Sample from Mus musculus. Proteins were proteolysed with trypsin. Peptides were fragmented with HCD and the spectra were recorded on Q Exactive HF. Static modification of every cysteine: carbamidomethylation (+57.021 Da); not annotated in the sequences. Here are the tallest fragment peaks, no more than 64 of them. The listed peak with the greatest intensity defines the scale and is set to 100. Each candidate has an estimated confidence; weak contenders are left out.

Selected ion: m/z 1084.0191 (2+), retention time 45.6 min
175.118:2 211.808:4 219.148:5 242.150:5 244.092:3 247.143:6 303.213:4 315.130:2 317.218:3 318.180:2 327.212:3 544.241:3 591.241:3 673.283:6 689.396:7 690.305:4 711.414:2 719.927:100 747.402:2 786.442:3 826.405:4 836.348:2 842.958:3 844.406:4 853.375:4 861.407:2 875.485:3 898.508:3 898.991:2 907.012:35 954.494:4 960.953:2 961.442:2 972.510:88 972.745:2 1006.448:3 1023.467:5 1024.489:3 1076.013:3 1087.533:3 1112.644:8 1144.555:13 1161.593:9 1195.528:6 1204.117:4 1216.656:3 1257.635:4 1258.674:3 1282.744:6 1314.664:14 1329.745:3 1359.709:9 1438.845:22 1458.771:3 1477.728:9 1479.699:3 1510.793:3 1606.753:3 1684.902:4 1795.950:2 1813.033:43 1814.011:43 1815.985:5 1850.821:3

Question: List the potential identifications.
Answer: VFAENEYGIGDPGETRDAVK (prob. 99%)

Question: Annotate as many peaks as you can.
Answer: 972.510 y_9 | 1314.664 y_13 | 1144.555 y_11 | 1477.728 y_14 | 689.396 y_6 | 247.143 b_2 | 673.283 b_6-17 | 1195.528 b_11 | 219.148 a_2 | 1023.467 b_9 | 1257.635 y_12 | 853.375 b_7 | 954.494 y_9-18 | 690.305 b_6 | 317.218 y_3 | 1087.533 y_10 | 1006.448 b_9-17 | 1850.821 b_17 | 1606.753 y_15 | 544.241 b_5-17 | 960.953 y_18(2+) | 315.130 int AEN | 318.180 b_3 | 961.442 b_18(2+) | 836.348 b_7-17

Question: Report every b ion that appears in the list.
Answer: b2, b3, b6, b7, b9, b11, b17 and b18.

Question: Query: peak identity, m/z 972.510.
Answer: The ion at m/z 972.510 is y_9, corresponding to the last 9 residues (PGETRDAVK), charge 1+.